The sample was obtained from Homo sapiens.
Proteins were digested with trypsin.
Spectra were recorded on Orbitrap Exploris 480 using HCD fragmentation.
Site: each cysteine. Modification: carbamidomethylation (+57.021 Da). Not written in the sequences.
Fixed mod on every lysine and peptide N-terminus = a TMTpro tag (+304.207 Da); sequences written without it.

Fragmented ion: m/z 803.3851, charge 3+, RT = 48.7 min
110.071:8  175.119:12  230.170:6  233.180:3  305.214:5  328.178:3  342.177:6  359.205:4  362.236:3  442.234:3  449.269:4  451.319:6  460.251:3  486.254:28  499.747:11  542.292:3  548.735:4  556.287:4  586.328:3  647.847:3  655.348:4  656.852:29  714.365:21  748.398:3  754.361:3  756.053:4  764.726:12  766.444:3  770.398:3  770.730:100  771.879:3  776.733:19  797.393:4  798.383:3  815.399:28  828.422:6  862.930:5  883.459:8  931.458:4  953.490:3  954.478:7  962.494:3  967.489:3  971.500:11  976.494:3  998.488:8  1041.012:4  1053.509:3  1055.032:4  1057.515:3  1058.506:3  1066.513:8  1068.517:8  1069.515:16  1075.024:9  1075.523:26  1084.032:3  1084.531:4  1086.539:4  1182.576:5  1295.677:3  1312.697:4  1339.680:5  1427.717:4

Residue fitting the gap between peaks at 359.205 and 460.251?
gap=101.046; residue=threonine (T); residue mass=101.048

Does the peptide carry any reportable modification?
Yes. Reportable: phosphorylation on S4.

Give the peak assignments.
110.07: immonium H
175.12: y1
305.21: intact tag
328.18: b4-H3PO4^2+
342.18: y3-NH3
359.21: y3
362.24: b1
449.27: b2
460.25: y4
486.25: y9^2+
499.75: b7-H3PO4^2+
548.74: b7^2+
556.29: b8-H3PO4^2+
586.33: b3
647.85: y12-H2O^2+
655.35: b4-H3PO4
656.85: y12^2+
714.37: y13^2+
748.40: b11-H3PO4^2+
770.73: parent-H3PO4^3+
771.88: y14^2+
815.40: y8
828.42: y15^2+
862.93: y16-H3PO4^2+
883.46: b6-H3PO4
953.49: y9-H2O
954.48: y9-NH3
971.50: y9
976.49: b16-H3PO4^2+
998.49: b7-H3PO4
1068.52: y10-H2O
1182.58: y11-NH3
1295.68: y12-NH3
1312.70: y12
1339.68: b10-H3PO4
1427.72: y13

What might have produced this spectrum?
GSHS(ph)LDDLLDRPGNSTPSR, 90%

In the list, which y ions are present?
y1, y3, y4, y8, y9, y12, y13, y14 and y15.